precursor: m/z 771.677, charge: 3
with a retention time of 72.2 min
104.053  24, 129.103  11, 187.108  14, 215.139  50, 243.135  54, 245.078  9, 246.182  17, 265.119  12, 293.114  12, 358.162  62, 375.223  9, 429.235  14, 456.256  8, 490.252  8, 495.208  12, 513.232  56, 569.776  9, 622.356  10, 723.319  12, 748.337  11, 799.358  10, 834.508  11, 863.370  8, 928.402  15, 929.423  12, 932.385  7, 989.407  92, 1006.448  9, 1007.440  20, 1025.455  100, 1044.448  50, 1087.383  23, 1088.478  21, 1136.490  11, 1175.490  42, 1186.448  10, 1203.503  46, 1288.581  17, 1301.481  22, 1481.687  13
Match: KAEELENDDMLPEEQEEHK
Match probability: 0.90
Molecular formula: C95H149N25O40S | Matched intensity: 38% | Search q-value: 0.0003 | Species: Gallus gallus | Neutral mass: 2312.009 Da
Assigned peaks:
1025.46  y8+
513.23  y8++
1044.45  b9+
1175.49  b10+
104.05  Imm-M
1007.44  y8-H2O+
1288.58  b11+
928.40  y7+
929.42  b8+
129.10  y1-H2O+
799.36  y6+
569.78  y9++

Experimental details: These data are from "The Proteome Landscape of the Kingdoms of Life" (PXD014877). Sample details: organism: Gallus gallus; fraction: high-pH fraction 7. The proteins were cleaved with trypsin. The instrument was Q Exactive, and the fragmentation method was HCD.